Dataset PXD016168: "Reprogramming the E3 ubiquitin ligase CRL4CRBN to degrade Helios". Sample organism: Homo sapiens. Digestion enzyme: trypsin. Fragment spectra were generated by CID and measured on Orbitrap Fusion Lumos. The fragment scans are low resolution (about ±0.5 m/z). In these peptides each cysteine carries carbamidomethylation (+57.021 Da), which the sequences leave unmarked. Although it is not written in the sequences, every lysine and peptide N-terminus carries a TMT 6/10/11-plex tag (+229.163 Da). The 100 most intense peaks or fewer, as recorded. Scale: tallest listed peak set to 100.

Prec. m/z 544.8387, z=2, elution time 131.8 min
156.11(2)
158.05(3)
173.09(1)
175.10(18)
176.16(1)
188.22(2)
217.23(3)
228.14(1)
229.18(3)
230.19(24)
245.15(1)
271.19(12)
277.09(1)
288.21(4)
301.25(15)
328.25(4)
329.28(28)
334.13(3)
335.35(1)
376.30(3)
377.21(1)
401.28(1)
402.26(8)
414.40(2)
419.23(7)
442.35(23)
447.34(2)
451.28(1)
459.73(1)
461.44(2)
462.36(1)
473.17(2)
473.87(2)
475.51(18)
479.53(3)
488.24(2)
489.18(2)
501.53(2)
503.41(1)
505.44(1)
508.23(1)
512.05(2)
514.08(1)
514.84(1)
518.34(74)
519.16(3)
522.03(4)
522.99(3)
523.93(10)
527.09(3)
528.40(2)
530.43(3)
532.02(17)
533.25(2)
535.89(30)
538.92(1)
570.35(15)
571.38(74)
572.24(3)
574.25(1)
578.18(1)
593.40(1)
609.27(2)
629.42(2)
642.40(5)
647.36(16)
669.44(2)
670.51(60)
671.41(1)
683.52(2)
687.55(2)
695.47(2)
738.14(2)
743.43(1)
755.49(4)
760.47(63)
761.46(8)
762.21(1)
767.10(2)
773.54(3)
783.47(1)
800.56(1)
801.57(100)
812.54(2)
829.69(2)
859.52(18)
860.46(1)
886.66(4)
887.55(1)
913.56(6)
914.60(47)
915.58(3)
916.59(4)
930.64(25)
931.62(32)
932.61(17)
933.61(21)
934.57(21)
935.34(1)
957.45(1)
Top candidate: VLEVMLR
Confidence: 99%
Alternative assignments: -
Mods: only the fixed ones | Precursor mass error: +0.2 ppm | Intensity explained: 64% | Cleavages seen: 6 of 6 | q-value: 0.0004 | Source protein: TELO2-interacting protein 1 homolog (TTI1, O43156) | Location: 718-724 | Precursor neutral mass: 1087.663 Da | Stretches of unproven order: none
Identified fragments:
y1-NH3 158.05
y1 175.10
y2-NH3 271.19
y2 288.21
a1 301.25
b1 329.28
y3-NH3 402.26
a2 414.40
y3 419.23
b2 442.35
y4 518.34
y4 M+1 519.16
p-H2O(2+) 535.89
b3 571.38
b3 M+1 572.24
y5-H2O 629.42
y5 647.36
b4 670.51
b4 M+1 671.41
y6 760.47
y6 M+1 761.46
a5 773.54
b5 801.57
a6 886.66
b6 914.60
b6 M+1 915.58